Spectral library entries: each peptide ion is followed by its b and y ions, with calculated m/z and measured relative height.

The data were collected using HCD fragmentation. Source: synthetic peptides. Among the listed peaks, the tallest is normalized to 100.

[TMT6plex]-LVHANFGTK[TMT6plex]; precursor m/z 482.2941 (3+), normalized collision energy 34
	290.194 / 100 = b3 2+
	382.734 / 56 = b5 2+
	442.323 / 52 = b2
	534.345 / 35 = y3
	325.713 / 28 = b4 2+
	376.276 / 18 = y1
	343.254 / 14 = b1
	477.323 / 14 = y2
	681.413 / 13 = y4
	579.382 / 12 = b3
	795.456 / 7 = y5
	456.269 / 5 = b6 2+
	484.779 / 4 = b7 2+
	650.419 / 3 = b4
	764.462 / 2 = b5
	866.493 / 2 = y6

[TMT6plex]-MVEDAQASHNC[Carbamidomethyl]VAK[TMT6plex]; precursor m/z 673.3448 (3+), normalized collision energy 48
	704.349 / 100 = b4
	361.211 / 44 = b1
	447.313 / 42 = y2
	376.276 / 36 = y1
	460.279 / 31 = b2
	775.386 / 29 = b5
	589.322 / 23 = b3
	903.444 / 18 = b6
	546.381 / 14 = y3
	706.412 / 10 = y4
	820.455 / 8 = y5
	974.481 / 7 = b7
	1061.513 / 3 = b8
	656.811 / 2 = b10 2+
	479.261 / 1 = y6 2+

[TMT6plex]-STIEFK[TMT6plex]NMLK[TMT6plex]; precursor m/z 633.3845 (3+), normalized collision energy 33
	619.888 / 100 = y6 2+
	620.400 / 85 = y3
	376.276 / 73 = y1
	582.855 / 60 = b6 2+
	639.877 / 52 = b7 2+
	660.377 / 52 = b4
	705.397 / 49 = b8 2+
	489.360 / 48 = y2
	791.476 / 41 = y9 2+
	761.939 / 39 = b9 2+
	684.410 / 38 = y7 2+
	734.443 / 38 = y4
	317.202 / 33 = b1
	546.354 / 26 = y5 2+
	740.952 / 26 = y8 2+
	418.250 / 23 = b2
	531.334 / 15 = b3
	807.445 / 9 = b5

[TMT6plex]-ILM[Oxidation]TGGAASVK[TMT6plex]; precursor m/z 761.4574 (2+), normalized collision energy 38
	343.254 / 100 = b1
	376.276 / 65 = y1
	456.338 / 54 = b2
	818.493 / 43 = y7
	562.376 / 30 = y3
	475.344 / 22 = y2
	919.541 / 22 = y8
	633.413 / 19 = y4
	704.450 / 11 = y5
	603.374 / 8 = b3
	960.539 / 3 = b8
	1047.571 / 3 = b9
	1179.661 / 3 = y10

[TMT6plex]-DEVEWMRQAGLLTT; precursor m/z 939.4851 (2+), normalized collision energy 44
	702.351 / 100 = b4
	345.197 / 92 = b1
	474.240 / 92 = b2
	573.308 / 42 = b3
	888.430 / 35 = b5
	1019.471 / 14 = b6
	221.113 / 12 = y2
	588.289 / 12 = b7 2+
	716.348 / 12 = b10 2+
	120.066 / 9 = y1
	1176.619 / 5 = y10
	772.890 / 4 = b11 2+
	1533.773 / 4 = y13
	652.319 / 3 = b8 2+
	687.837 / 3 = b9 2+
	1404.730 / 3 = y12
	859.500 / 2 = y8
	990.540 / 2 = y9
	1175.572 / 2 = b7
	1305.662 / 2 = y11
	1431.689 / 1 = b10

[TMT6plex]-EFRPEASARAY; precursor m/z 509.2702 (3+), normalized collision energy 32
	584.299 / 100 = y10 2+
	864.421 / 79 = y8
	638.326 / 71 = y6
	331.695 / 69 = b3 2+
	359.213 / 52 = b1
	567.289 / 41 = y5
	506.281 / 32 = b2
	182.081 / 30 = y1
	559.296 / 29 = b8 2+
	444.742 / 28 = b5 2+
	480.257 / 20 = y4
	523.777 / 20 = b7 2+
	767.368 / 20 = y7
	432.714 / 19 = y8 2+
	253.118 / 12 = y2
	510.765 / 5 = y9 2+
	409.219 / 3 = y3

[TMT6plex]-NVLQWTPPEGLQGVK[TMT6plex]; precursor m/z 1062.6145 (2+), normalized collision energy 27
	971.551 / 100 = b6
	1153.678 / 95 = y9
	684.424 / 43 = b4
	870.503 / 37 = b5
	556.366 / 33 = b3
	376.276 / 29 = y1
	443.282 / 27 = b2
	1254.725 / 21 = y10
	532.366 / 16 = y3
	344.213 / 11 = b1
	830.530 / 11 = y6
	577.343 / 10 = y9 2+
	1056.625 / 9 = y8
	660.424 / 8 = y4
	1440.805 / 8 = y11
	475.344 / 4 = y2
	1294.699 / 3 = b9
	1568.863 / 3 = y12
	1681.948 / 3 = y13
	773.508 / 2 = y5
	1748.953 / 2 = b14
	959.572 / 1 = y7
	1464.805 / 1 = b11
	1592.863 / 1 = b12

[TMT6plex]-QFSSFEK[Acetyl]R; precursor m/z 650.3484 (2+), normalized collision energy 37
	175.119 / 100 = y1
	345.224 / 80 = y2
	358.229 / 70 = b1
	679.361 / 35 = b4
	955.472 / 24 = b6
	505.297 / 20 = b2
	592.329 / 20 = b3
	826.430 / 19 = b5
	942.468 / 15 = y7
	795.400 / 12 = y6
	708.367 / 8 = y5
	621.336 / 6 = y4
	474.267 / 4 = y3

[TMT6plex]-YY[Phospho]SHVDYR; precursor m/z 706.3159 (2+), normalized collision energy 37
	338.182 / 100 = y2
	1074.449 / 20 = b6
	175.119 / 12 = y1
	537.728 / 12 = b6 2+
	430.681 / 8 = b4 2+
	860.354 / 6 = b4
	393.234 / 5 = b1
	453.209 / 4 = y3
	636.263 / 4 = b2
	959.423 / 4 = b5
	723.295 / 3 = b3
	480.215 / 2 = b5 2+
	552.278 / 2 = y4
	689.337 / 2 = y5
	1237.513 / 2 = b7
	619.260 / 1 = b7 2+
	776.369 / 1 = y6
	1019.398 / 1 = y7